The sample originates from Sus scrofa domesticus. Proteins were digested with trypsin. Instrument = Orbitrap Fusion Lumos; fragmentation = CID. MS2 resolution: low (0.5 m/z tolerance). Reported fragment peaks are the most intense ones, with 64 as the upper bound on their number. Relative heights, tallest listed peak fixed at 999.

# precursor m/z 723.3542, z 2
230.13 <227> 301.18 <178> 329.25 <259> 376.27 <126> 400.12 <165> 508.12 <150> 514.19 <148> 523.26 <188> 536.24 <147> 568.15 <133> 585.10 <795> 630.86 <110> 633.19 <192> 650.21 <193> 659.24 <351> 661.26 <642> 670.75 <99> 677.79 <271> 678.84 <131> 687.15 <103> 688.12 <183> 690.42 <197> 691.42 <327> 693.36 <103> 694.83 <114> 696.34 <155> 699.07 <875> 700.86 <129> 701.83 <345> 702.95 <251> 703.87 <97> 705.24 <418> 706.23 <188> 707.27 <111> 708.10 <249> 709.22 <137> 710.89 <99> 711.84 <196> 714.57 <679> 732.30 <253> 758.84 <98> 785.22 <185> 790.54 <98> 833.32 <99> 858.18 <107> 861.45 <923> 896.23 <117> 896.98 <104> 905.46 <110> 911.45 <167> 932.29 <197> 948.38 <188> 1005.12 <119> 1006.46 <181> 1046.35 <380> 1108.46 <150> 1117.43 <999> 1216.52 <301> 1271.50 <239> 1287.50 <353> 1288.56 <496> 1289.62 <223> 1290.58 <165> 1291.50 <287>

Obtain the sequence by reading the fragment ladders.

Since the precursor at m/z 723.3542 has charge 2+, its neutral mass is 1444.694 Da.

Reading from the C-terminal end, the y series starts at water plus a proton (19.018):
y(n) 585.10: +566.08 = an unread stretch
y(n) 785.22: +200.12 = possibly A + E, or L/I + S, or T + V
y(n) 932.29: +147.07 = F
y(n) 1046.35: +114.06 = N
y(n) 1117.43: +71.08 = A
Delta mass, final y ion to intact peptide (MH+): 328.27 = V with the terminal +229.16

For the b series, read from the N-terminus and start from a proton (1.007):
b1 329.25: +328.24 = V with the terminal +229.16
b2 400.12: +70.87 = A
b3 514.19: +114.07 = N
b4 661.26: +147.07 = F
b5 732.30: +71.04 = A
b6 861.45: +129.15 = E
b7 948.38: +86.93 = S
b8 1108.46: +160.08 = C(+57.02)
b9 1271.50: +163.04 = Y
Last b ion to whole peptide (MH+, less water): 156.19 = R

Matched peptide: (tmt)-VANFAESC(cam)YR. Calculated mass: 1444.697 Da.

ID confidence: 99%
What each peak is: 585.10 -> y4, 785.22 -> y6, 932.29 -> y7, 1046.35 -> y8, 1117.43 -> y9, 329.25 -> b1, 400.12 -> b2, 514.19 -> b3, 661.26 -> b4, 732.30 -> b5, 861.45 -> b6, 948.38 -> b7, 1108.46 -> b8, 1271.50 -> b9, 568.15 -> y4-NH3, 301.18 -> a1, 714.57 -> precursor-H2O(2+)